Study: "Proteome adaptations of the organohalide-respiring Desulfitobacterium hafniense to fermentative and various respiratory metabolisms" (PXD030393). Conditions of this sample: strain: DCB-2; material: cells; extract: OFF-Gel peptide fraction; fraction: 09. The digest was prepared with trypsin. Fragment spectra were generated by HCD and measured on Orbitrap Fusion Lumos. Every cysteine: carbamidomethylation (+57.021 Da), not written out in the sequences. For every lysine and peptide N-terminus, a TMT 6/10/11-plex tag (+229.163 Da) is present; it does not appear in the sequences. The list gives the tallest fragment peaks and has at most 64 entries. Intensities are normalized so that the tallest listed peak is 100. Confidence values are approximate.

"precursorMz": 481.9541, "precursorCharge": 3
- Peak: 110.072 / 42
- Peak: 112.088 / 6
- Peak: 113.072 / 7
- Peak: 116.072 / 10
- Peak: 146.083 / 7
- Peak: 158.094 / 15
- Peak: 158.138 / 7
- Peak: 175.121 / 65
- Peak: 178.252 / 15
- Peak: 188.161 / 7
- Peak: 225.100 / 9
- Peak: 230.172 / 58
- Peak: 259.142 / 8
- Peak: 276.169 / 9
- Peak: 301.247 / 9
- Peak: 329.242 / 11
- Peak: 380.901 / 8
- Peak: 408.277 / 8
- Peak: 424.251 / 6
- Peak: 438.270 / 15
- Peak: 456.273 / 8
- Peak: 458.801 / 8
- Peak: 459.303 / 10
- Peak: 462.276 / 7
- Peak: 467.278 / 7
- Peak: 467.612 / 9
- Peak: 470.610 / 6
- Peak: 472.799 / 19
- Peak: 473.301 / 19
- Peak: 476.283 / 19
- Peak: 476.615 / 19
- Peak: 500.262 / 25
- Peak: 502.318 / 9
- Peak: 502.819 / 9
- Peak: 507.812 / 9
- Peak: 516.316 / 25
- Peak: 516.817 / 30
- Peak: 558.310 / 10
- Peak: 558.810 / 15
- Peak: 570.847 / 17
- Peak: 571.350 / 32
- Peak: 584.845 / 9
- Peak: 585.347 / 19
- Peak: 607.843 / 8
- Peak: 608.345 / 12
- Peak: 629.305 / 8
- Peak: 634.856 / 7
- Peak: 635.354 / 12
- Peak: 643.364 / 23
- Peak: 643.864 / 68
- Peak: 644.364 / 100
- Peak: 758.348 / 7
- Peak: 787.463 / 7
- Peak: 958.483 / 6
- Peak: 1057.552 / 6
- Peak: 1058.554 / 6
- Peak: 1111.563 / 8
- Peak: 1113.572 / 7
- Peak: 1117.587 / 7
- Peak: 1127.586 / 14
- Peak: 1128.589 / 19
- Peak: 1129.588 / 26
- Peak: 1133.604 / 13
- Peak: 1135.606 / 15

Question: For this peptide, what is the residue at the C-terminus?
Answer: R, arginine.

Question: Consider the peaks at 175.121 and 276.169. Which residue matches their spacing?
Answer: Observed difference: 101.048. Matching residue: threonine (T). Residue mass: 101.048.

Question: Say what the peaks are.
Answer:
* 110.07 = immonium H
* 112.09 = immonium R-NH3
* 158.09 = y1-NH3
* 175.12 = y1
* 230.17 = cleaved tag
* 259.14 = y2-NH3
* 276.17 = y2
* 301.25 = a1
* 329.24 = b1
* 408.28 = b3++
* 472.80 = b4++
* 473.30 = b4++ isotope
* 500.26 = y4
* 516.32 = b5++
* 516.82 = b5++ isotope
* 558.31 = y7++
* 584.85 = b6++
* 629.31 = y5
* 758.35 = y6

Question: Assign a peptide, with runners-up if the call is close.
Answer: VKEESHTR
Probability: 99%
Close rivals: none in contention

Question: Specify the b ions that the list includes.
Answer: b1, b3, b4, b5 and b6.

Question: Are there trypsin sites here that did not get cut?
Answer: Missed sites: 1, after K2.